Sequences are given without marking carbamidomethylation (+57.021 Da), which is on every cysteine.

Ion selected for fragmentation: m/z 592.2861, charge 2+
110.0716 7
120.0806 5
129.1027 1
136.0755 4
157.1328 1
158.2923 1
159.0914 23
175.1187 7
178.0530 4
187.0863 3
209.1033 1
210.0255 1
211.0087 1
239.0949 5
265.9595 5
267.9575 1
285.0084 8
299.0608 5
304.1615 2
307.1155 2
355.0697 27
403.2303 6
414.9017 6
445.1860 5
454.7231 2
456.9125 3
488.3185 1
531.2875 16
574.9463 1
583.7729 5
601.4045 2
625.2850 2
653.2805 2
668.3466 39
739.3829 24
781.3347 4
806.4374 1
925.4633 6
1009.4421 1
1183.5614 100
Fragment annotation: 175.1187 y_1 | 304.1615 y_2 | 403.2303 y_3 | 531.2875 y_4 | 668.3466 y_5 | 739.3829 y_6 | 925.4633 y_7 | 445.1860 b_3 | 653.2805 b_5 | 781.3347 b_6 | 1009.4421 b_8 | 454.7231 y_7-NH3++ | 625.2850 a_5 | 583.7729 precursor-NH3++ | 1183.5614 precursor | 209.1033 int AH | 110.0716 immonium H | 120.0806 immonium F | 159.0914 immonium W
Rank 1: (pyro)-QFWAHQVER
Assignment confidence: 99%
Modifications: cyclisation to pyroglutamate on the N-terminus
Elemental formula: C55H74N16O14
Theoretical neutral mass: 1182.5570 Da
Precursor mass error: +0.5 ppm
Bonds covered: 7 of 8
Protein match: Malate:quinone oxidoreductase (mqo, Q8XE45)
Residues the ladder does not order: Q1-F2

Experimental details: Sample species: Escherichia coli. Conditions of this sample: strain: chi1488 (minicell-producing); material: minicells (cell poles); extract: anti-GFP pull-down of MS2-GFP-bound RNA, on-bead tryptic digest. The proteins had been digested by trypsin. MS used: Q Exactive Plus. Fragment m/z values are singly charged equivalents where a charge could be assigned, and as recorded otherwise.